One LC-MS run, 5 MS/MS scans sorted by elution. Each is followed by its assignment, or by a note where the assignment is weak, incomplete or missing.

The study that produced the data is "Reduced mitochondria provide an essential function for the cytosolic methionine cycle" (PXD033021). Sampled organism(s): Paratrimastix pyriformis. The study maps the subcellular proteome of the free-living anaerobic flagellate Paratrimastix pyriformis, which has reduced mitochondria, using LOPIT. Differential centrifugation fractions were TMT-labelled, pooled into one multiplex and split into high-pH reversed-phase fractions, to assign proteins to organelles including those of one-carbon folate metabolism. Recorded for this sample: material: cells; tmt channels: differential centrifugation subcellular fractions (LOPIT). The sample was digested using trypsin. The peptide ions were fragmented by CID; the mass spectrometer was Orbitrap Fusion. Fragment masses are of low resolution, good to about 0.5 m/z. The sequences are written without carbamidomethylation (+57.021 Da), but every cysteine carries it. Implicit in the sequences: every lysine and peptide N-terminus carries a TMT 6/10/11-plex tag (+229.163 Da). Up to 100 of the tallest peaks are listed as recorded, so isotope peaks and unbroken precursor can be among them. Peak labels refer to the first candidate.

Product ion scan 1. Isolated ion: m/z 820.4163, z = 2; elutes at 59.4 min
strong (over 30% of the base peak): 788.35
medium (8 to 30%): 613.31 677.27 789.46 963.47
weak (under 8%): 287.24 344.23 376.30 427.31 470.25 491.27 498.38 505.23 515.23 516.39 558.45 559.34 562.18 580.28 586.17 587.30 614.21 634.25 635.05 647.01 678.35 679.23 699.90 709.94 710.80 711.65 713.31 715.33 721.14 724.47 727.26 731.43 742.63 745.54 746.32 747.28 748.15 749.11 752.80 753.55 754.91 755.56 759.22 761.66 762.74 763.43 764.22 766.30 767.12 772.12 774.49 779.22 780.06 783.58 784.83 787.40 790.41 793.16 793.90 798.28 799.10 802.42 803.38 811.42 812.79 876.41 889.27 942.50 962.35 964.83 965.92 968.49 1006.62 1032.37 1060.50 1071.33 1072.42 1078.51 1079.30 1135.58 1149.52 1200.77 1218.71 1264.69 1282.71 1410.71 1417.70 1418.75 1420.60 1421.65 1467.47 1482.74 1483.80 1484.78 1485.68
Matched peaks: 376.30 is y1, 963.47 is y6, 1078.51 is y7, 677.27 is b5, 811.42 is prec-H2O++, 678.35 is b5 M+1
Best match: GGM(ox)AN(deam)SIEEEK
Probability: 99%
Modifications: oxidation on M3 and deamidation on N5; Chemical formula: C62[13C]8H116N14[15N]2O26S; Bond coverage: 3 of 10

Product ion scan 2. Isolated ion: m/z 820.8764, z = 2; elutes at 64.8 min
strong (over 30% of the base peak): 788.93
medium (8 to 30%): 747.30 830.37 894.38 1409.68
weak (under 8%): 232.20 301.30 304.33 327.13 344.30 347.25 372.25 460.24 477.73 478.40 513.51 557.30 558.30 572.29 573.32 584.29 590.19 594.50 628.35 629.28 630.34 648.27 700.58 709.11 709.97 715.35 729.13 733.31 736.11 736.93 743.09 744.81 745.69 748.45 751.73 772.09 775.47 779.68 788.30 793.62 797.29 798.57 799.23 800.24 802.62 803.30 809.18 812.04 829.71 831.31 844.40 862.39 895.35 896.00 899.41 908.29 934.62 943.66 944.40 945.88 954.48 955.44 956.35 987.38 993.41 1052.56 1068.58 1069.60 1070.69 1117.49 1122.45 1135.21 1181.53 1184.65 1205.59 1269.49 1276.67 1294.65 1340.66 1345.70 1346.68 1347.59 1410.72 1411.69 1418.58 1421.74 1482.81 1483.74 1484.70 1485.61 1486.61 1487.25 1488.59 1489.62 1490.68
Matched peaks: 232.20 is y2, 747.30 is y7, 862.39 is y8, 993.41 is y9, 894.38 is b6, 1409.68 is b11, 572.29 is y5-NH3, 812.04 is prec-H2O++, 573.32 is y5-NH3 M+1, 748.45 is y7 M+1, 895.35 is b6 M+1, 1410.72 is b11 M+1
Best match: AAM(ox)EMN(deam)GTEIDGR
Probability: 75%

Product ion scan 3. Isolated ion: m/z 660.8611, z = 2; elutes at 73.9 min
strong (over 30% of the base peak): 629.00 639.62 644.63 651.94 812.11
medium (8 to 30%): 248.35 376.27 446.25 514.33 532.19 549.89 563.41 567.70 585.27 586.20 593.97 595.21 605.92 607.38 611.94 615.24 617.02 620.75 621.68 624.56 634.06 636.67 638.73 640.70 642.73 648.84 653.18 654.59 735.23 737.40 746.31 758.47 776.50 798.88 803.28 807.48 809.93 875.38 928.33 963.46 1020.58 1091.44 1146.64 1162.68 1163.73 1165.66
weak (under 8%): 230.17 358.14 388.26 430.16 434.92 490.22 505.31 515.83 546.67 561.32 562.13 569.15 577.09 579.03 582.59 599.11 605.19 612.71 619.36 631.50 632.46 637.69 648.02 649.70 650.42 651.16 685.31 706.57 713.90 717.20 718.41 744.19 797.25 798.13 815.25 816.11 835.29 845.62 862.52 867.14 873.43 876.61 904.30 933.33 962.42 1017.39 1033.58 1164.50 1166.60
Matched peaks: 446.25 is y4, 862.52 is y8, 933.33 is y9, 1020.58 is y10, 388.26 is b2, 615.24 is b5, 746.31 is b6, 875.38 is b7, 1033.58 is b9, 1146.64 is b10, 358.14 is y3-NH3, 928.33 is b8-H2O, 651.94 is prec-H2O++
Best match: ASAGVMEASLR
Probability: 90%
Modifications: only the fixed ones; Chemical formula: C52[13C]4H98N15[15N]O18S; Bond coverage: 8 of 10; Organism: Paratrimastix pyriformis

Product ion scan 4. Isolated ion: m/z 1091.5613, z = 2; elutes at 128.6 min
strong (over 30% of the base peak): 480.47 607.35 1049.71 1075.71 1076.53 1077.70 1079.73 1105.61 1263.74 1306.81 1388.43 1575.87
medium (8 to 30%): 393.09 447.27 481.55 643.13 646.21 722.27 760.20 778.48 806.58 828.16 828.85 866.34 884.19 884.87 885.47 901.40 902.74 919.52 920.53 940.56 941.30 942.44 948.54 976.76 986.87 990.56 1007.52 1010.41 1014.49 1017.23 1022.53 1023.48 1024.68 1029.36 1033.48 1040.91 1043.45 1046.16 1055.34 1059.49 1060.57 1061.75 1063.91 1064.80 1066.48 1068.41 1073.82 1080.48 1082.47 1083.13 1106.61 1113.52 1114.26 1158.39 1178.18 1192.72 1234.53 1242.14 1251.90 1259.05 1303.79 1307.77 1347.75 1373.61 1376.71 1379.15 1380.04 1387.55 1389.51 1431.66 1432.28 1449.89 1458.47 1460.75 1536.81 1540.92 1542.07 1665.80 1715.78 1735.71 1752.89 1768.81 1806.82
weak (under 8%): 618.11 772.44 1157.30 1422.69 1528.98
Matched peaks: 447.27 is y2, 607.35 is y3, 948.54 is y6, 1077.70 is y7, 1192.72 is y8, 1263.74 is y9, 1376.71 is y10, 1536.81 is y11, 1665.80 is y12, 1752.89 is y13, 806.58 is b5, 919.52 is b6, 990.56 is b7, 1105.61 is b8, 1347.75 is b10, 1460.75 is b11, 1575.87 is b12, 1806.82 is b14, 778.48 is a5, 1106.61 is b8 M+1
Best match: TVSECLADELIN(deam)CAK
Probability: 99%
Modifications: deamidation on N12; Chemical formula: C86[13C]8H158N20[15N]2O32S2; Bond coverage: 13 of 14; Organism: Paratrimastix pyriformis

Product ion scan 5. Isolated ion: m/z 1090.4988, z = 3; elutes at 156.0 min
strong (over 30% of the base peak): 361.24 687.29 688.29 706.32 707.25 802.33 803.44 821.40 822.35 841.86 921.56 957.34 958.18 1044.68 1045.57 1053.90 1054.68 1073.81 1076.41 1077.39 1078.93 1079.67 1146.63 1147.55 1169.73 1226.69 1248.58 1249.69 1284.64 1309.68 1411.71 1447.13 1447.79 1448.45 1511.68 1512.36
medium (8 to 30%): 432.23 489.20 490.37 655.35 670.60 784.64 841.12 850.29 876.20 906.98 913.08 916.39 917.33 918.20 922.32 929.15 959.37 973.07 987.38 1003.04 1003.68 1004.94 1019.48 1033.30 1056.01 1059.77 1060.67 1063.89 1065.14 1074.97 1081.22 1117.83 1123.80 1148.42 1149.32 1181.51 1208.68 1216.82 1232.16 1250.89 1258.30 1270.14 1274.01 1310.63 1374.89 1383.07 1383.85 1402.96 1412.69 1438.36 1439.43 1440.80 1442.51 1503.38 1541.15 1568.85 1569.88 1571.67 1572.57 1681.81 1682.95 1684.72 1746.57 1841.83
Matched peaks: 361.24 is y3, 432.23 is y4, 489.20 is y5, 687.29 is y7, 802.33 is y8, 916.39 is y9, 1076.41 is y10, 1147.55 is y11, 1248.58 is y12, 1411.71 is y13, 1571.67 is y14, 1684.72 is y15, 906.98 is y16++, 821.40 is b5, 1146.63 is b8, 1309.68 is b9, 706.32 is y13++ or b4, 803.44 is y8 M+1, 1148.42 is y11 M+1, 1249.69 is y12 M+1, 1310.63 is b9 M+1, 1412.69 is y13 M+1, 1572.57 is y14 M+1
Best match: DTFLDPDLYM(ox)QLCYTACNDPTGAEGR picked at isotope +1
Probability: 85%
Modifications: oxidation on M10; Chemical formula: C136[13C]4H211N34[15N]O49S3; Bond coverage: 16 of 25; Organism: Paratrimastix pyriformis